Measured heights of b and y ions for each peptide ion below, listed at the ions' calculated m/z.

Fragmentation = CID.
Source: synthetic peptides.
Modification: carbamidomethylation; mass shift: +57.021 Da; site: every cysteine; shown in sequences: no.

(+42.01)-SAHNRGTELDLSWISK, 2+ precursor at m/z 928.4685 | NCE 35
#1 338.146: 3 = b3
#2 347.229: 9 = y3
#3 448.204: 8 = b8^2
#4 452.189: 3 = b4
#5 504.746: 10 = b9^2
#6 533.308: 11 = y4
#7 562.260: 81 = b10^2
#8 608.290: 8 = b5
#9 618.802: 32 = b11^2
#10 620.340: 18 = y5
#11 662.318: 53 = b12^2
#12 665.311: 7 = b6
#13 702.878: 1 = y12^2
#14 733.424: 53 = y6
#15 755.358: 19 = b13^2
#16 759.899: 4 = y13^2
#17 766.359: 6 = b7
#18 811.900: 8 = b14^2
#19 828.429: 7 = y14^2
#20 848.451: 12 = y7
#21 855.416: 15 = b15^2
#22 863.947: 9 = y15^2
#23 895.402: 33 = b8
#24 961.535: 11 = y8
#25 1008.486: 20 = b9
#26 1090.578: 3 = y9
#27 1123.513: 100 = b10
#28 1191.626: 1 = y10
#29 1236.597: 29 = b11
#30 1248.647: 6 = y11
#31 1323.629: 23 = b12
#32 1404.748: 2 = y12
#33 1509.708: 20 = b13
#34 1518.791: 2 = y13
#35 1622.792: 21 = b14
#36 1709.824: 2 = b15

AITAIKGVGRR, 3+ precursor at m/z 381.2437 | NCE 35
#1 175.119: 1 = y1
#2 185.128: 5 = b2
#3 272.669: 1 = y5^2
#4 286.176: 3 = b3
#5 357.213: 4 = b4
#6 393.259: 3 = y7^2
#7 428.777: 9 = y8^2
#8 470.297: 4 = b5
#9 479.301: 100 = y9^2
#10 535.843: 1 = y10^2

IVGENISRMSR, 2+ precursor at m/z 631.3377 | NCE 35
#1 213.160: 10 = b2
#2 262.151: 5 = y2
#3 270.181: 4 = b3
#4 318.666: 1 = y5^2
#5 375.208: 6 = y6^2
#6 393.191: 18 = y3
#7 399.224: 4 = b4
#8 432.229: 100 = y7^2
#9 496.751: 12 = y8^2
#10 500.766: 1 = b9^2
#11 513.267: 6 = b5
#12 525.261: 36 = y9^2
#13 544.282: 5 = b10^2
#14 549.293: 6 = y4
#15 574.796: 87 = y10^2
#16 636.325: 1 = y5
#17 713.383: 1 = b7
#18 749.409: 4 = y6
#19 863.452: 5 = y7
#20 869.484: 17 = b8
#21 992.494: 1 = y8
#22 1000.524: 9 = b9
#23 1049.516: 10 = y9
#24 1087.556: 35 = b10
#25 1148.584: 3 = y10

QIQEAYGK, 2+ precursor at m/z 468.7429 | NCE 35
#1 147.113: 4 = y1
#2 204.134: 67 = y2
#3 242.150: 13 = b2
#4 348.172: 54 = y6^2
#5 367.198: 100 = y3
#6 370.208: 4 = b3
#7 404.714: 2 = y7^2
#8 438.235: 60 = y4
#9 499.251: 2 = b4
#10 567.277: 86 = y5
#11 570.288: 2 = b5
#12 695.336: 46 = y6
#13 733.352: 6 = b6
#14 790.373: 5 = b7
#15 808.420: 2 = y7

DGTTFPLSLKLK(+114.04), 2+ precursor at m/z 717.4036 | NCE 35
#1 261.156: 5 = y1
#2 374.240: 6 = y2
#3 375.151: 3 = b4
#4 456.797: 4 = y7^2
#5 502.335: 10 = y3
#6 522.219: 11 = b5
#7 530.787: 5 = b10^2
#8 580.856: 2 = y9^2
#9 587.329: 5 = b11^2
#10 615.419: 8 = y4
#11 619.272: 1 = b6
#12 631.379: 2 = y10^2
#13 659.890: 12 = y11^2
#14 702.451: 13 = y5
#15 732.356: 1 = b7
#16 815.535: 3 = y6
#17 819.388: 2 = b8
#18 912.588: 100 = y7
#19 932.472: 3 = b9
#20 1059.656: 11 = y8
#21 1060.567: 7 = b10
#22 1160.704: 2 = y9
#23 1173.651: 6 = b11

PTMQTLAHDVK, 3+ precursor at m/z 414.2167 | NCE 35
#1 147.113: 3 = y1
#2 199.108: 11 = b2
#3 246.181: 45 = y2
#4 249.637: 2 = y4^2
#5 285.156: 2 = y5^2
#6 341.698: 2 = y6^2
#7 361.208: 1 = y3
#8 440.721: 2 = b8^2
#9 458.207: 3 = b4
#10 498.267: 100 = y4
#11 521.771: 17 = y9^2
#12 547.769: 2 = b10^2
#13 559.254: 8 = b5
#14 569.304: 16 = y5
#15 572.295: 11 = y10^2
#16 672.339: 2 = b6
#17 682.388: 2 = y6
#18 783.436: 1 = y7

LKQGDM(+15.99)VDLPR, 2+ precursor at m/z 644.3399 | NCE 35
#1 242.186: 27 = b2
#2 272.172: 24 = y2
#3 370.245: 29 = b3
#4 373.697: 4 = y6^2
#5 385.256: 100 = y3
#6 427.266: 2 = b4
#7 431.210: 6 = y7^2
#8 500.283: 20 = y4
#9 523.750: 24 = y9^2
#10 542.293: 69 = b5
#11 587.798: 51 = y10^2
#12 599.351: 18 = y5
#13 689.329: 4 = b6
#14 746.387: 84 = y6
#15 788.397: 8 = b7
#16 861.413: 10 = y7
#17 903.424: 88 = b8
#18 918.435: 71 = y8
#19 1016.508: 20 = b9
#20 1046.494: 100 = y9
#21 1113.561: 4 = b10

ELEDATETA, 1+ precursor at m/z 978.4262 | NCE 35
#1 487.203: 6 = b4
#2 492.230: 2 = y5
#3 558.241: 14 = b5
#4 607.257: 9 = y6
#5 659.288: 30 = b6
#6 736.300: 7 = y7
#7 788.331: 82 = b7
#8 849.384: 1 = y8
#9 889.379: 100 = b8

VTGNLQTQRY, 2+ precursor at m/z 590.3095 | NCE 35
#1 182.081: 2 = y1
#2 201.123: 11 = b2
#3 258.145: 2 = b3
#4 338.182: 34 = y2
#5 348.177: 1 = y5^2
#6 372.188: 12 = b4
#7 404.719: 7 = y6^2
#8 461.741: 3 = y7^2
#9 466.241: 37 = y3
#10 485.272: 30 = b5
#11 490.251: 41 = y8^2
#12 499.773: 59 = b9^2
#13 540.775: 45 = y9^2
#14 567.289: 100 = y4
#15 613.330: 17 = b6
#16 695.347: 92 = y5
#17 714.378: 21 = b7
#18 808.431: 36 = y6
#19 842.437: 8 = b8
#20 922.474: 12 = y7
#21 979.496: 70 = y8
#22 998.538: 2 = b9
#23 1080.543: 7 = y9